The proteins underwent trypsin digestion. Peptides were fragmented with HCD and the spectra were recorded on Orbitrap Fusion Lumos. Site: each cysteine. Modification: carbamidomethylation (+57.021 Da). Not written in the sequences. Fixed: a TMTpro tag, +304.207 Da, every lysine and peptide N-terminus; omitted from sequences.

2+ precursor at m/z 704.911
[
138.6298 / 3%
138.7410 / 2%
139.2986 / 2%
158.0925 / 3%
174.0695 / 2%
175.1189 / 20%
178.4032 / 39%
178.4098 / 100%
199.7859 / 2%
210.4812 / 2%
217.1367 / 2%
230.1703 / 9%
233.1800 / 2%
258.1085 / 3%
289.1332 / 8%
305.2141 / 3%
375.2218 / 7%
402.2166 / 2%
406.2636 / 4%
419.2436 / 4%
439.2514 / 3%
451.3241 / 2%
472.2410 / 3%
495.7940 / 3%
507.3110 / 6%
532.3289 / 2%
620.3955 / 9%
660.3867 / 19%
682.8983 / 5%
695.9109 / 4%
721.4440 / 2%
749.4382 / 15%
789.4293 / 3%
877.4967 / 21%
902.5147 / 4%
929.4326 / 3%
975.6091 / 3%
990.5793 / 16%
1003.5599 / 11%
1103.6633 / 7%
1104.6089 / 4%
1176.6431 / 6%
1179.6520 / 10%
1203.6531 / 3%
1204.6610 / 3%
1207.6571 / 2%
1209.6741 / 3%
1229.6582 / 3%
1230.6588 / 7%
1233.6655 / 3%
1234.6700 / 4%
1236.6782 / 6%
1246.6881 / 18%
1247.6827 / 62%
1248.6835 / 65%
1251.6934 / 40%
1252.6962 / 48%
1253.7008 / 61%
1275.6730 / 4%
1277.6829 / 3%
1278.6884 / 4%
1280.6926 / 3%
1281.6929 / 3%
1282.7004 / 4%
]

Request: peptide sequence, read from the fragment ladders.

At charge 2+, a precursor m/z of 704.911 gives a neutral mass of 1407.807 Da.

The y ions, taken from the C-terminus, build up from water plus a proton (19.018):
y1 175.1189: +156.1011 = R
y3 419.2436: +244.1247 = a gap, perhaps F + P, or L/I + M
y4 532.3289: +113.0853 = L/I
y5 660.3867: +128.0578 = Q
y6 789.4293: +129.0426 = E
y7 902.5147: +113.0854 = L/I
y8 1003.5599: +101.0452 = T
MH+ minus the last y ion: 405.25 = T with the terminal +304.21

b ions, from the N-terminus, starting at a proton (1.007):
b1 406.2636: +405.2563 = T with the terminal +304.21
b2 507.3110: +101.0474 = T
b3 620.3955: +113.0845 = L/I
b4 749.4382: +129.0427 = E
b5 877.4967: +128.0585 = Q
b6 990.5793: +113.0826 = L/I
b7 1103.6633: +113.0840 = L/I
From the final b ion to the whole peptide (MH+ minus water): 287.14 = a gap, perhaps M + R, or T + W

Joining the ladders at b 1103.6633 and y 175.1189: 131.04 = M

Match = TTLEQLLMR, mass (calc.) = 1407.808 Da. Caveat: nothing in these steps tells L from I.

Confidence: 99%
Peak annotations: {"158.0925": "y1-NH3", "175.1189": "y1", "289.1332": "y2-NH3", "305.2141": "tag ion", "402.2166": "y3-NH3", "406.2636": "b1", "419.2436": "y3", "472.2410": "TLEQ internal", "507.3110": "b2", "532.3289": "y4", "620.3955": "b3", "660.3867": "y5", "695.9109": "parent-H2O(2+)", "721.4440": "a4", "749.4382": "b4", "789.4293": "y6", "877.4967": "b5", "902.5147": "y7", "990.5793": "b6", "1003.5599": "y8", "1103.6633": "b7"}